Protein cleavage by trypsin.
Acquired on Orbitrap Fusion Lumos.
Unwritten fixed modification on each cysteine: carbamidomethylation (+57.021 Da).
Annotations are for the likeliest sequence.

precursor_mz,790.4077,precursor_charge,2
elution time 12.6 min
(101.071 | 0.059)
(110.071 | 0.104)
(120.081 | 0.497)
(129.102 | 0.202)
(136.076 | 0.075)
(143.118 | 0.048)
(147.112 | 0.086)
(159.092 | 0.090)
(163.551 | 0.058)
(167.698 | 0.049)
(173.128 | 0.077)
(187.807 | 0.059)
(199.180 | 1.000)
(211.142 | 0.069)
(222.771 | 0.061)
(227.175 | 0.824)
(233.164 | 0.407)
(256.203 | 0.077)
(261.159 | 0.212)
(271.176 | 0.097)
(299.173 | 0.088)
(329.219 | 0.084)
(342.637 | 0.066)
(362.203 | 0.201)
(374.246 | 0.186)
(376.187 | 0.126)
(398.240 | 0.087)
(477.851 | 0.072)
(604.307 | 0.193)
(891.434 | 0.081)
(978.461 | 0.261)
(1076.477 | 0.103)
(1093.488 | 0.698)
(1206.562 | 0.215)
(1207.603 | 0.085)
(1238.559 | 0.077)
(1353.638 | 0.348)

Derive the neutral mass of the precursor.
1578.801 Da, obtained as 2 × (m/z − 1.00728).

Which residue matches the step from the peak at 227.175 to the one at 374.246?
Difference 147.071, in line with phenylalanine (F) (residue mass 147.068).

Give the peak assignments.
147.112 [y(1)], 261.159 [y(2)], 362.203 [y(3)], 604.307 [y(5)], 891.434 [y(7)], 978.461 [y(8)], 1093.488 [y(9)], 1206.562 [y(10)], 1353.638 [y(11)], 227.175 [b(2)], 374.246 [b(3)], 129.102 [y(1)-H2O], 1076.477 [y(9)-NH3], 199.180 [a(2)], 376.187 [internal FID], 101.071 [Q immonium], 120.081 [F immonium], 159.092 [W immonium]

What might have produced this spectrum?
IIFIDSTWNQTNK 99%

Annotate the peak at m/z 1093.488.
m/z 1093.488 is y(9): the last 9 residues (DSTWNQTNK), charge 1+.

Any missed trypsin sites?
Zero missed sites.

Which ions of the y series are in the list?
y1, y2, y3, y5, y7, y8, y9, y10 and y11.

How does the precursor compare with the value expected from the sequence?
Calculation gives m/z 790.4094, hence an error of -2.1 ppm.